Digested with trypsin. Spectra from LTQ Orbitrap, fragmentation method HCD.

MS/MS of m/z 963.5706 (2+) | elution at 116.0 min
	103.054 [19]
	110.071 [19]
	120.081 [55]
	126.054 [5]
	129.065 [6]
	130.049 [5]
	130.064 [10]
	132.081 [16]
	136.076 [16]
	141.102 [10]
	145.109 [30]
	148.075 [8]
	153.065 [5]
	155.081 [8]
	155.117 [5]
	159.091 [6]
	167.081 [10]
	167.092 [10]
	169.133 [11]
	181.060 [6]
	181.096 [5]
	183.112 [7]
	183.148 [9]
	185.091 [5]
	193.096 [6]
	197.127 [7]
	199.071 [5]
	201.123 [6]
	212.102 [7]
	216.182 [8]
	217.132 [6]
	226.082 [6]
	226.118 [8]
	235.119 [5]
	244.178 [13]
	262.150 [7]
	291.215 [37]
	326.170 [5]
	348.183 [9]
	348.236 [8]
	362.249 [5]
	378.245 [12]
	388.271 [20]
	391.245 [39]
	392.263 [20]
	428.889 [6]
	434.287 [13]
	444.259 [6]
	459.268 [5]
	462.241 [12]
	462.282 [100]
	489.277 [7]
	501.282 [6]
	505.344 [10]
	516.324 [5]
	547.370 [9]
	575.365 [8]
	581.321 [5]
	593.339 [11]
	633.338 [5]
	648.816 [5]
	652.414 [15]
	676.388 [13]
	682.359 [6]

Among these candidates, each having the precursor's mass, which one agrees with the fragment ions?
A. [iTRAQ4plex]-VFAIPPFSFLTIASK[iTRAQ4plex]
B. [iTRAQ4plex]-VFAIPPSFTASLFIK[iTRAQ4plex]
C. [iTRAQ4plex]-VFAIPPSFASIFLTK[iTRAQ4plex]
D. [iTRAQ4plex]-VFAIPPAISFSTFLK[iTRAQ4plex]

[iTRAQ4plex]-VFAIPPSFASIFLTK[iTRAQ4plex], choice C.

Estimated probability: 0.99
Fragment ions: 291.215 = y1 | 392.263 = y2 | 505.344 = y3 | 652.414 = y4 | 676.388 = y11(2+) | 244.178 = b1 | 391.245 = b2 | 462.282 = b3 | 575.365 = b4 | 216.182 = a1 | 434.287 = a3 | 547.370 = a4 | 167.081 = internal PS-H2O | 183.112 = internal SI-H2O | 185.091 = internal PS | 201.123 = internal SI | 120.081 = immonium F | 145.109 = tag ion